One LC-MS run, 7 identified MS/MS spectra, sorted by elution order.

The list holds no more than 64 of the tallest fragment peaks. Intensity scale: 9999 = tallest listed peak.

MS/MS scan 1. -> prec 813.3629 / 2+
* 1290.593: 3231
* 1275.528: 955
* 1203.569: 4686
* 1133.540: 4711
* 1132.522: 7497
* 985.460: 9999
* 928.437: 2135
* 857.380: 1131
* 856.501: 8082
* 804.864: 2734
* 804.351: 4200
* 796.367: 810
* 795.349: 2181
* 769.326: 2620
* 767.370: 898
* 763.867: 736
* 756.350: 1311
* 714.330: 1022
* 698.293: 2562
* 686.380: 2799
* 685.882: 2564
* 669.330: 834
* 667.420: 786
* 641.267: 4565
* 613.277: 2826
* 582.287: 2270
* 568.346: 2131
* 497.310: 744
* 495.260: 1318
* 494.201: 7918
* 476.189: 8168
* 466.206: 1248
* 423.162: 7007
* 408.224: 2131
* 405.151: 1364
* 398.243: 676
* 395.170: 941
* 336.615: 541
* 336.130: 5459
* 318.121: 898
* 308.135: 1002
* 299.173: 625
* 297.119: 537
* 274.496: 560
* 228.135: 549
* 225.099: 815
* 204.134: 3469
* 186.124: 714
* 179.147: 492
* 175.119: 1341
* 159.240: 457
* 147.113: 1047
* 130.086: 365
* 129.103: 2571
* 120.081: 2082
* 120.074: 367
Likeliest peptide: [-17.0265]-QSHSAFGATSSSSGFGK
Posterior probability: 99%
Fragment assignments: imm. F (120.081); y1-H2O (129.103); y1-NH3 (130.086); y1 (147.113); y2-H2O (186.124); y2 (204.134); int(SH) (225.099); a3 (308.135); b3-H2O (318.121); b3 (336.130); a4 (395.170); b4-H2O (405.151); y4 (408.224); b4 (423.162); a5 (466.206); b5-H2O (476.189); b5 (494.201); y5 (495.260); y6 (582.287); a6 (613.277); b6 (641.267); b7 (698.293); y15++ (714.330); y8 (756.350); b8 (769.326); prec-H2O++ (804.351); y10 (928.437); y11 (985.460); y12 (1132.522); y13 (1203.569); b14 (1275.528); y14 (1290.593)

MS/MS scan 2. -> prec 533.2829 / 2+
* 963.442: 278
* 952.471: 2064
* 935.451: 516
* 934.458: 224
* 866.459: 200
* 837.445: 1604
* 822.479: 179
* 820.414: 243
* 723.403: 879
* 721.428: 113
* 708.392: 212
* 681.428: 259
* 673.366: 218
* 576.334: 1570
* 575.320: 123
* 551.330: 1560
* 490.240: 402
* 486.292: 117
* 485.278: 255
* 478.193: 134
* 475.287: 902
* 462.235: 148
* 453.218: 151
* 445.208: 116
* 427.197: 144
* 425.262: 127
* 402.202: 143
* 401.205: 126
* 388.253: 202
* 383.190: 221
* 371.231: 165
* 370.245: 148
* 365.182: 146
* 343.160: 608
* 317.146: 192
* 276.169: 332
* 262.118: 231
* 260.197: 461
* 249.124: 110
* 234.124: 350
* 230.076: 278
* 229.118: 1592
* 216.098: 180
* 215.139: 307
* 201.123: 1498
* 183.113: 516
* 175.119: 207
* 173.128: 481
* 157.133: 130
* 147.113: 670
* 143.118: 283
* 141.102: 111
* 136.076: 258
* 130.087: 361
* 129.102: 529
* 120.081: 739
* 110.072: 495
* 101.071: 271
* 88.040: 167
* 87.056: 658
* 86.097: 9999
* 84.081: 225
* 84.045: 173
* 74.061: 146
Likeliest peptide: IDNFTSQLK
Posterior probability: 99%
Fragment assignments: imm. T (74.061); imm. Q-NH3 (84.045); imm. K-NH3 (84.081); imm. L/I (86.097); imm. N (87.056); imm. D (88.040); imm. Q (101.071); imm. F (120.081); y1-H2O (129.102); y1-NH3 (130.087); y1 (147.113); a2 (201.123); int(SQ) (216.098); b2 (229.118); int(DN) (230.076); int(NF-CO) (234.124); int(FT) (249.124); y2 (260.197); int(NF) (262.118); int(TSQ) (317.146); b3 (343.160); y3-H2O (370.245); y3-NH3 (371.231); y3 (388.253); y4 (475.287); int(DNFT) (478.193); y5 (576.334); y6 (723.403); y7-NH3 (820.414); y7 (837.445); y8-H2O (934.458); y8-NH3 (935.451); y8 (952.471)

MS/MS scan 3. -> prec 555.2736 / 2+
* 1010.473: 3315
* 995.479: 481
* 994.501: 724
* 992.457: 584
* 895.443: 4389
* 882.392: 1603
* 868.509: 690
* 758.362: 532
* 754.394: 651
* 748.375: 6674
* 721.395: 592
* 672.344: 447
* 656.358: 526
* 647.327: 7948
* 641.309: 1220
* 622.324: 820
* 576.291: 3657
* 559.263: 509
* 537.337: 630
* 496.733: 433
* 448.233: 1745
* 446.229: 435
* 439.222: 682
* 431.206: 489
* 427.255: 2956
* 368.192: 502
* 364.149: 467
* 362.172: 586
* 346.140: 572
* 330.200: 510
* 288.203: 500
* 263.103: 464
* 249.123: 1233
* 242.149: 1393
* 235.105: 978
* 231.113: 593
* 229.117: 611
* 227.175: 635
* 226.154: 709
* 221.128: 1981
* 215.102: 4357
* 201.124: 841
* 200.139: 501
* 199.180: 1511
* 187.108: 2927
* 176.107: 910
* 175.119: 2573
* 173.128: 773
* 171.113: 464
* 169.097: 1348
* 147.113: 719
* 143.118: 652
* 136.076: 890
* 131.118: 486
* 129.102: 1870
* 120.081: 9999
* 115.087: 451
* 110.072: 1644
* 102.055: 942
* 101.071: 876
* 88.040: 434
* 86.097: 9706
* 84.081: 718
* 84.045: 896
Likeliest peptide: VDFTAQC[+57.0215]LR
Posterior probability: 99%
Fragment assignments: imm. Q-NH3 (84.045); imm. L/I (86.097); imm. D (88.040); imm. Q (101.071); imm. F (120.081); y1 (175.119); a2 (187.108); b2 (215.102); int(FT-CO) (221.128); int(FT-H2O) (231.113); int(DF-CO) (235.105); int(FT) (249.123); int(DF) (263.103); y2 (288.203); int(DFT-H2O) (346.140); b3 (362.172); int(DFT) (364.149); y3-NH3 (431.206); y7-H2O++ (439.222); y3 (448.233); y8-H2O++ (496.733); y4-NH3 (559.263); y4 (576.291); y5 (647.327); y6 (748.375); y7 (895.443); y8-H2O (992.457); y8 (1010.473)

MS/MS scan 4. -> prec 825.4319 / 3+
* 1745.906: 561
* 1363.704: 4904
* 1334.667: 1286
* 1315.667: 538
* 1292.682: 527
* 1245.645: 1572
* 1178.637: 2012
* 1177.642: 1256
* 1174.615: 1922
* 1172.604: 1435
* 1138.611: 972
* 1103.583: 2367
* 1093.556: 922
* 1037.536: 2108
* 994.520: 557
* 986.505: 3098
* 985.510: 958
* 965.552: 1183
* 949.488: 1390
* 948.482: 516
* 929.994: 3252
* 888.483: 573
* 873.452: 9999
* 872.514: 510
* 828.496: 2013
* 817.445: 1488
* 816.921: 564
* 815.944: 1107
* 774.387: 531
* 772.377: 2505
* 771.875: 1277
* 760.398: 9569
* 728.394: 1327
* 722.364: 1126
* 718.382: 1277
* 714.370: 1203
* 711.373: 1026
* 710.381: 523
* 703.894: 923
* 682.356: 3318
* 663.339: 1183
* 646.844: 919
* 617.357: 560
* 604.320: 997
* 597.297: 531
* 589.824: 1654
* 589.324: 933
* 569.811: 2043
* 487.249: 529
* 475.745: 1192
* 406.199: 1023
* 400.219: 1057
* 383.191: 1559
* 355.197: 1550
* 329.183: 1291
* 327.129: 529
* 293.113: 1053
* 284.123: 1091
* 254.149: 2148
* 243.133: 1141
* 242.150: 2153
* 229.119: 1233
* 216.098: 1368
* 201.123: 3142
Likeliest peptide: ASLQSQLPEGVPQHQLPPQYQK picked at isotope +1
Posterior probability: 90%
Fragment assignments: int(SL) (201.123); int(QS) (216.098); int(LQ) (242.150); b3-H2O (254.149); int(PEG) (284.123); int(SLQ) (329.183); b4-NH3 (383.191); b4 (400.219); b5 (487.249); y9++ (569.811); b6-H2O (597.297); int(PQHQL) (604.320); y5 (663.339); y11++ (682.356); b7-H2O (710.381); b7-NH3 (711.373); b7 (728.394); y6 (760.398); y15++ (873.452); y16++ (929.994); y17-NH3++ (985.510); y18++ (1037.536); b11-NH3 (1093.556); y9 (1138.611); y11 (1363.704); y15 (1745.906)

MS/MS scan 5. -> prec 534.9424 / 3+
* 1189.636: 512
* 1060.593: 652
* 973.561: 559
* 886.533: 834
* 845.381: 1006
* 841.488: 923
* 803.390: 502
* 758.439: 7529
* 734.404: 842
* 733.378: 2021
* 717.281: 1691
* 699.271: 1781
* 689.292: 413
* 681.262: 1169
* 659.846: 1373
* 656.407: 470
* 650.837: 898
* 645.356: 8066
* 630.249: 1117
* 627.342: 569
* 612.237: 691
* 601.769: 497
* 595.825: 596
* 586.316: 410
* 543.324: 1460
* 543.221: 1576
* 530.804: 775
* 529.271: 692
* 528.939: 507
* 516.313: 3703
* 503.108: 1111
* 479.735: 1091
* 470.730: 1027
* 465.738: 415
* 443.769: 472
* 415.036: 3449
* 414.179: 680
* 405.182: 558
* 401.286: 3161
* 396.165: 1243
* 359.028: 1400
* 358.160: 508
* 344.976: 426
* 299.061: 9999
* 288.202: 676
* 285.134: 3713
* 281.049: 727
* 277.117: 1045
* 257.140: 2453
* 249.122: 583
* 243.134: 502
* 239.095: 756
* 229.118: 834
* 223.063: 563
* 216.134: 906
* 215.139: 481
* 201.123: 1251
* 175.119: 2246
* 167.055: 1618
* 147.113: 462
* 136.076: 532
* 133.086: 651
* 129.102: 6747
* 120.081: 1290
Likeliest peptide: HFEESSKLEDLLR
Posterior probability: 99%
Fragment assignments: imm. F (120.081); y1 (175.119); int(DL-CO) (201.123); int(LE-CO) (215.139); int(SK) (216.134); int(DL) (229.118); int(LE) (243.134); int(FE-CO) (249.122); a2 (257.140); int(FE) (277.117); b2 (285.134); y2 (288.202); int(LED) (358.160); b3-H2O (396.165); y3 (401.286); b3 (414.179); y7++ (443.769); b8-H2O++ (470.730); b8++ (479.735); y4 (516.313); prec-H2O+++ (528.939); prec-NH3+++ (529.271); y9++ (530.804); b4 (543.221); y10-H2O++ (586.316); b10++ (601.769); b5-H2O (612.237); y5-H2O (627.342); b5 (630.249); y5 (645.356); y11-H2O++ (650.837); y11++ (659.846); a6 (689.292); b6-H2O (699.271); b6 (717.281); y12++ (733.378); y6 (758.439); b7 (845.381); y7 (886.533); y8 (973.561); y9 (1060.593); y10 (1189.636)

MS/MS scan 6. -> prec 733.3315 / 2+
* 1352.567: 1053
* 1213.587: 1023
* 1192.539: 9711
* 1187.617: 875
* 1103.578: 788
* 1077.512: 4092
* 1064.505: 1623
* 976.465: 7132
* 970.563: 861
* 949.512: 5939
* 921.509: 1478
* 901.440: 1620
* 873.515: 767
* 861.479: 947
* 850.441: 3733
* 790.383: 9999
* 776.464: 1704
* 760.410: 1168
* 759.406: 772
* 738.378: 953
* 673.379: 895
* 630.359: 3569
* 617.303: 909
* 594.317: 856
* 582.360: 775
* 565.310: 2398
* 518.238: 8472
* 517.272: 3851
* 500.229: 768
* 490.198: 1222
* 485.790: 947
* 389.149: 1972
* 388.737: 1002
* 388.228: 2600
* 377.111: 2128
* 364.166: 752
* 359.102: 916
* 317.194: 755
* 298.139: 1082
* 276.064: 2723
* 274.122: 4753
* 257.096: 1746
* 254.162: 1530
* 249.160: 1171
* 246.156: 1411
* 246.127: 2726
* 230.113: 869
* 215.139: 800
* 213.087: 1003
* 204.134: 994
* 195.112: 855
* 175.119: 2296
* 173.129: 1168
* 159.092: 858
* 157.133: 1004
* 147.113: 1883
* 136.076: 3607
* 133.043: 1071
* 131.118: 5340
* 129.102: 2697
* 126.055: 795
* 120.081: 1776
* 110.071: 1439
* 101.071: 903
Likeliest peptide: LC[+57.0215]DTWC[+57.0215]IEAAAR
Posterior probability: 99%
Fragment assignments: imm. C(cam) (133.043); imm. W (159.092); y1 (175.119); a2 (246.127); y2 (246.156); b2 (274.122); int(C[+57.0215]D) (276.064); y3 (317.194); int(C[+57.0215]DT-H2O) (359.102); int(C[+57.0215]DT) (377.111); y4 (388.228); b3 (389.149); b4 (490.198); y5 (517.272); y6 (630.359); y7 (790.383); y8 (976.465); y9 (1077.512); y10 (1192.539); y11 (1352.567)

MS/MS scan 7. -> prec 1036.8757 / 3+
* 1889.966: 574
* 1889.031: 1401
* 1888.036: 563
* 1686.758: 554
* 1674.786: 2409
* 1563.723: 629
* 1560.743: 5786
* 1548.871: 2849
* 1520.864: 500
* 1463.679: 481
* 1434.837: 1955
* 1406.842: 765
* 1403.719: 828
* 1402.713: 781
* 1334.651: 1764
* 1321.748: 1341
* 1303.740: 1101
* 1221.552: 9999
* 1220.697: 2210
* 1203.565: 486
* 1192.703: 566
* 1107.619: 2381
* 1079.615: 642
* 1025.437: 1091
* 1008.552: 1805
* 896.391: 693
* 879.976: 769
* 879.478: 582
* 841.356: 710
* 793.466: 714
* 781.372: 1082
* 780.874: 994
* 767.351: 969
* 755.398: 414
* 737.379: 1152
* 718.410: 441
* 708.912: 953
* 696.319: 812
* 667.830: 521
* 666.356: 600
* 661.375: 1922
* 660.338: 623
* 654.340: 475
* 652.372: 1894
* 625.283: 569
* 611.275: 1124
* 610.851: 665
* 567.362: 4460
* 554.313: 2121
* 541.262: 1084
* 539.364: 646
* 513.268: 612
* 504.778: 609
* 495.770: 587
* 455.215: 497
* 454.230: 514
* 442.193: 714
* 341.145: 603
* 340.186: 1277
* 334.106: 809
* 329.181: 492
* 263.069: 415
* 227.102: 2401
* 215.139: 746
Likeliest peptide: SRLPIPESQVITINPELPVEEAAEDYAK
Posterior probability: 99%
Fragment assignments: int(IT) (215.139); int(PE) (227.102); int(TIN) (329.181); int(IPE) (340.186); int(NPE) (341.145); int(PESQ) (442.193); int(INPE) (454.230); int(PVEE) (455.215); b9-H2O++ (495.770); b9++ (504.778); a5 (539.364); int(PESQV) (541.262); b10++ (554.313); b5 (567.362); b11++ (610.851); y11++ (611.275); y5 (625.283); b12-H2O++ (652.372); int(PESQVI) (654.340); b12++ (661.375); y12++ (667.830); y6 (696.319); b13-H2O++ (708.912); y7 (767.351); y14++ (780.874); y14++ iso1 (781.372); b7 (793.466); b16-NH3++ (879.478); b16-NH3++ iso1 (879.976); y8 (896.391); b9 (1008.552); y9 (1025.437); a10 (1079.615); b10 (1107.619); a11 (1192.703); y11-H2O (1203.565); b11 (1220.697); y11 (1221.552); b12-H2O (1303.740); b12 (1321.748); y12 (1334.651); a13 (1406.842); b13 (1434.837); y13 (1463.679); b14 (1548.871); y14 (1560.743); y15 (1674.786); b17 (1888.036)

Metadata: The sample is from Homo sapiens. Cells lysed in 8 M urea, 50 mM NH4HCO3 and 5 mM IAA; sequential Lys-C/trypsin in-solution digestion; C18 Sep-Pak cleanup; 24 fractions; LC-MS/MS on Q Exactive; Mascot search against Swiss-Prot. The experiment used HCD for fragmentation.